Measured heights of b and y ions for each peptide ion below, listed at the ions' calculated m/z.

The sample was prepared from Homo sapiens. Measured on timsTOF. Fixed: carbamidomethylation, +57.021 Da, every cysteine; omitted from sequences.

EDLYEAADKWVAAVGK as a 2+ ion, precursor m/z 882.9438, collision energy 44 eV
245.077 48 b2
303.203 32 y3
358.161 32 b3
445.277 16 y5
521.224 100 b4
544.345 31 y6
721.304 36 b6
792.341 17 b7
907.368 28 b8
1035.463 12 b9
1044.584 12 y10
1115.621 14 y11
1244.663 35 y12

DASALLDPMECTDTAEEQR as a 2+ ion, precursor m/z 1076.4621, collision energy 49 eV
345.140 66 b4
458.225 95 b5
561.263 63 y4
571.309 26 b6
632.300 66 y5
686.336 100 b7
733.348 28 y6
848.374 6 y7
914.429 30 b9
949.422 40 y8
1043.471 19 b10
1109.453 32 y9
1238.495 39 y10
1369.536 23 y11
1466.589 33 y12
1581.616 12 y13

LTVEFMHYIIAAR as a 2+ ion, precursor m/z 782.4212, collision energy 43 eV
246.156 27 y2
314.207 28 b3
317.193 32 y3
430.277 31 y4
443.250 18 b4
543.361 43 y5
590.318 23 b5
706.425 35 y6
721.359 17 b6
843.484 100 y7
858.418 44 b7
974.524 40 y8
1121.592 24 y9
1134.565 19 b9
1250.635 26 y10

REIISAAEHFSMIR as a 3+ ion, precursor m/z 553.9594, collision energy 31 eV
395.705 66 y6(2+)
399.235 51 b3
419.243 79 y3
506.276 90 y4
512.319 46 b4
653.344 9 y5
670.388 57 b6
790.403 100 y6
870.468 51 b8
919.445 81 y7
990.483 85 y8

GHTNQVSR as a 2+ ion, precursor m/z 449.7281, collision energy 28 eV
296.135 34 b3
361.219 29 y3
489.278 51 y4
603.321 46 y5
637.305 24 b6
704.369 100 y6

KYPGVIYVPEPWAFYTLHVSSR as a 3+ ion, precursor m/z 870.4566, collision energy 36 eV
446.240 80 b4
448.251 75 y4
481.756 14 y8(2+)
585.310 50 y5
622.340 77 b11(2+)
732.375 71 y12(2+)
750.898 100 b13(2+)
799.442 69 y7
821.456 94 b7
824.432 46 b14(2+)
956.488 44 b16(2+)
962.505 62 y8
1033.031 58 y17(2+)
1109.574 46 y9
1146.619 50 b10
1180.611 71 y10
1243.672 77 b11

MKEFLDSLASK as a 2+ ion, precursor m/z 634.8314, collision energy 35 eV
234.145 68 y2
260.143 65 b2
305.182 80 y3
389.185 91 b3
418.266 88 y4
505.298 48 y5
620.325 59 y6
649.338 36 b5
733.409 29 y7
880.477 88 y8
964.481 23 b8
1009.520 100 y9
1137.615 29 y10

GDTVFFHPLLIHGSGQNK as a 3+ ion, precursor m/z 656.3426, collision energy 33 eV
261.156 45 y2
274.103 60 b3
364.178 63 y7(2+)
373.172 51 b4
446.236 46 y4
533.268 51 y5
533.804 97 y10(2+)
582.330 75 y11(2+)
590.289 100 y6
650.860 76 y12(2+)
689.369 55 b12(2+)
724.394 66 y13(2+)
727.348 59 y7
797.928 67 y14(2+)
804.367 33 b7
840.432 73 y8
847.462 74 y15(2+)
853.936 63 b16(2+)
897.986 45 y16(2+)
901.420 23 b8
1014.504 86 b9
1127.588 30 b10
1163.653 58 y11
1240.672 19 b11

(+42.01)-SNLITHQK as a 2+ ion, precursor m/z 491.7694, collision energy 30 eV
244.093 81 b2
412.230 54 y3
470.261 55 b4
513.278 52 y4
626.362 100 y5
708.367 81 b6
739.446 72 y6
853.489 62 y7